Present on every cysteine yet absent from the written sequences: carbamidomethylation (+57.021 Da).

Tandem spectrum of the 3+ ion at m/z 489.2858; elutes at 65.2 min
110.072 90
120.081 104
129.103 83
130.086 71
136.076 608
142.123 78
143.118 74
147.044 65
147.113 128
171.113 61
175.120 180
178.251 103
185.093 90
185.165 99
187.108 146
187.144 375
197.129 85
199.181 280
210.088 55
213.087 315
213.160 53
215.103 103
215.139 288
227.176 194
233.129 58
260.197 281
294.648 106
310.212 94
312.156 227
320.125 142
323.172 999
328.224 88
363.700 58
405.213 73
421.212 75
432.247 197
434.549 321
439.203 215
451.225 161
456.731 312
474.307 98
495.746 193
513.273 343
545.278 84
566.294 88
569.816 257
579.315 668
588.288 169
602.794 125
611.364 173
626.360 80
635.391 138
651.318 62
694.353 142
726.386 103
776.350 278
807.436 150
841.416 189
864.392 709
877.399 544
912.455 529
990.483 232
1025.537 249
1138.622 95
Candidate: ITILIADDHSLVR (very high, 99%)
PTMs: none
Chemical formula: C65H112N18O20
Precursor error: +3.8 ppm
Bond coverage: 9 of 12
Stretches of unproven order: I1-T2, S10-V12
Marked peaks:
110.072 90 immonium H
120.081 104 ?
129.103 83 ?
130.086 71 ?
136.076 608 ?
142.123 78 ?
143.118 74 ?
147.044 65 ?
147.113 128 ?
171.113 61 ?
175.120 180 y1
178.251 103 ?
185.093 90 ?
185.165 99 ?
187.108 146 ?
187.144 375 a2
197.129 85 b2-H2O
199.181 280 ?
210.088 55 ?
213.087 315 ?
213.160 53 ?
215.103 103 ?
215.139 288 b2
227.176 194 ?
233.129 58 ?
260.197 281 ?
294.648 106 ?
310.212 94 b3-H2O
312.156 227 ?
320.125 142 ?
323.172 999 ?
328.224 88 b3
363.700 58 y6²⁺
405.213 73 ?
421.212 75 y7²⁺
432.247 197 ?
434.549 321 ?
439.203 215 ?
451.225 161 ?
456.731 312 y8²⁺
474.307 98 y4
495.746 193 ?
513.273 343 y9²⁺
545.278 84 ?
566.294 88 ?
569.816 257 y10²⁺
579.315 668 ?
588.288 169 ?
602.794 125 ?
611.364 173 y5
626.360 80 y11²⁺
635.391 138 ?
651.318 62 ?
694.353 142 ?
726.386 103 y6
776.350 278 ?
807.436 150 ?
841.416 189 y7
864.392 709 ?
877.399 544 ?
912.455 529 y8
990.483 232 ?
1025.537 249 y9
1138.622 95 y10
Probably mixed in: YPDVITGMHFER, 3+, precursor 488.90. Ions: y4 588.29, y6 776.35, y7 877.40, y8 990.48

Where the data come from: Taxon: Moorella thermoacetica ATCC 39073. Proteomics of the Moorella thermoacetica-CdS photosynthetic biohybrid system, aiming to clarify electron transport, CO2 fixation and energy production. Experimental condition: strain: ATCC 39073. Protease for the digest: trypsin. Spectra from Orbitrap Fusion Lumos, fragmentation method HCD.